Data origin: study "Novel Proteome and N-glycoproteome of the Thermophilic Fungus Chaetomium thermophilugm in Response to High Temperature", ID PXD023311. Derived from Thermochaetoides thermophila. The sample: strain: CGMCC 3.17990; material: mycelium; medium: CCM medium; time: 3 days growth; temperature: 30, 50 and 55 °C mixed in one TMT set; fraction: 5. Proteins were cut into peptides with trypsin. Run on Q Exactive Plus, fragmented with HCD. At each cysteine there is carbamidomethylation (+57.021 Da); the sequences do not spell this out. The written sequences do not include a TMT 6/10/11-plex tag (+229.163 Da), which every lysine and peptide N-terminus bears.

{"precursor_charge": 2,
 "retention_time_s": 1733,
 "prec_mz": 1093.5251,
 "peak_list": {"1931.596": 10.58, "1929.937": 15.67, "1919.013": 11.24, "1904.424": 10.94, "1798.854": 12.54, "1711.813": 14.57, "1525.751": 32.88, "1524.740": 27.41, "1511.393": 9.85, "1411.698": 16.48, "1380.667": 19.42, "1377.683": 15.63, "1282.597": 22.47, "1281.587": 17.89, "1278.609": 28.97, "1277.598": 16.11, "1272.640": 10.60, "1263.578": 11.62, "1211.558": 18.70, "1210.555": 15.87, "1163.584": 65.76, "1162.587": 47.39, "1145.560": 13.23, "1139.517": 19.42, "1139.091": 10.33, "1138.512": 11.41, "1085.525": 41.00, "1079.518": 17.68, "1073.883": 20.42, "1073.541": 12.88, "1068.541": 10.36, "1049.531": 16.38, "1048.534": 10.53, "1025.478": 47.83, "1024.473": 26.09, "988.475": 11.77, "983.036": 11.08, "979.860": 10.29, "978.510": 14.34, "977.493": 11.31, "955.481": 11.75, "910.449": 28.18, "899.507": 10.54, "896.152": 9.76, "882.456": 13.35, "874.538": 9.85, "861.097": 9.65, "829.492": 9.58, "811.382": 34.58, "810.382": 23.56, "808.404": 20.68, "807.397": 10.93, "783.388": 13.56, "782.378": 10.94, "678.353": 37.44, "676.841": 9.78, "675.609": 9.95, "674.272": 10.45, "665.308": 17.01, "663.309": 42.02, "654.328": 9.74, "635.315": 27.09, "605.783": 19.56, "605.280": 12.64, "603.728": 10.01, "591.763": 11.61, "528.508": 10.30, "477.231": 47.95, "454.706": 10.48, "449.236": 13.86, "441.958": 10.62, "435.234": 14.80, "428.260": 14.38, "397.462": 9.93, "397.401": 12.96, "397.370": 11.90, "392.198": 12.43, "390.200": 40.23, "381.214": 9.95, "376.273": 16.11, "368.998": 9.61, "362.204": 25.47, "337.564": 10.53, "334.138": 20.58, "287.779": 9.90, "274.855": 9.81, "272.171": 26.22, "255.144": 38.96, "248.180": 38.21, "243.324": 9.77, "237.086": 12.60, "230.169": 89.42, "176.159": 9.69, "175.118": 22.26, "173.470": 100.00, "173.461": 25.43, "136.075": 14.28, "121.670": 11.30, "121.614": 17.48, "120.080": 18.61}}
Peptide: CSWFVDNAAVEGVSYPR (near certain)
PTMs: only the fixed ones
Formula: C95[13C]4H145N24[15N]O29S
Precursor mass error: -5.0 ppm
Intensity explained: 36%
Cleavages seen: 13 of 16
Order not fixed by the main ion series: A9-V10, G12-S14
Explained peaks: 120.080 = immonium F; 136.075 = immonium Y; 175.118 = y1; 230.169 = tag ion; 255.144 = y2-NH3; 272.171 = y2; 362.204 = a1; 390.200 = b1; 435.234 = y3; 449.236 = a2; 477.231 = b2; 635.315 = a3; 663.309 = b3; 678.353 = y6; 782.378 = a4; 807.397 = y7; 810.382 = b4; 977.493 = y9; 1024.473 = b6; 1048.534 = y10; 1138.512 = b7; 1145.560 = y11-NH3; 1162.587 = y11; 1163.584 = y11 iso1; 1277.598 = y12